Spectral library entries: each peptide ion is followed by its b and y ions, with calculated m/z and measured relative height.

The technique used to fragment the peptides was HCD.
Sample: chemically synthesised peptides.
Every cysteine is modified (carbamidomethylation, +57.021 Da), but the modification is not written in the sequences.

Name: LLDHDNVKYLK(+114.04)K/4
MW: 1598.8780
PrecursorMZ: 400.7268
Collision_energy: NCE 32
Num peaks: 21
147.113 61 y1
227.175 11 b2
240.134 7 b4^2+
389.251 88 y2
397.250 8 y5^2+
420.235 21 y9^3+
458.577 27 y10^3+
496.272 13 y11^3+
502.335 51 y3
503.806 8 y7^2+
561.319 17 y8^2+
594.288 12 b5
629.849 39 y9^2+
665.398 100 y4
687.362 31 y10^2+
708.331 12 b6
793.493 27 y5
807.400 6 b7
892.561 7 y6
1006.604 5 y7
1121.631 8 y8

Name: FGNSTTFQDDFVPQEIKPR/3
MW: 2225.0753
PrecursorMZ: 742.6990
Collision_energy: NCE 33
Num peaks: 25
175.119 5 y1
205.097 5 b2
272.172 9 y2
319.140 5 b3
385.730 1 y6^2+
400.267 7 y3
406.172 2 b4
434.256 31 y7^2+
483.790 1 y8^2+
513.351 9 y4
642.393 13 y5
736.381 2 y12^2+
770.452 8 y6
809.915 3 y13^2+
860.439 2 y14^2+
867.505 100 y7
883.394 1 b8
910.963 1 y15^2+
966.573 8 y8
998.421 1 b9
1040.011 1 y18^2+
1228.668 3 y10
1260.517 2 b11
1343.695 5 y11
1471.754 1 y12

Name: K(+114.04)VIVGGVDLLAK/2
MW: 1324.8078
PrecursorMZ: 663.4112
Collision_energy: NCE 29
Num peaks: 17
147.113 9 y1
218.150 10 y2
331.234 5 y3
342.214 28 b2
444.318 8 y4
455.298 35 b3
498.298 3 b9^2+
554.366 15 b4
559.345 3 y5
611.388 3 b5
715.435 7 y7
767.477 7 b7
772.456 58 y8
871.525 65 y9
882.504 4 b8
984.609 100 y10
1083.677 12 y11

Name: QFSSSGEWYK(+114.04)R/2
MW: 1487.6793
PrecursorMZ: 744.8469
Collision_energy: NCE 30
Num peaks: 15
175.119 27 y1
276.134 24 b2
363.166 10 b3
417.257 20 y2
563.767 8 y8^2+
580.320 39 y3
607.283 11 y9^2+
680.818 9 y10^2+
766.399 61 y4
895.442 25 y5
952.464 70 y6
1039.496 61 y7
1126.528 43 y8
1213.560 100 y9
1360.628 7 y10

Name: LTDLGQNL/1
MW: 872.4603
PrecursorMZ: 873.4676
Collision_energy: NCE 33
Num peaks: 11
132.102 5 y1
215.139 13 b2
246.145 35 y2
330.166 100 b3
374.203 11 y3
431.225 8 y4
443.250 18 b4
500.271 16 b5
544.309 3 y5
628.330 15 b6
742.373 9 b7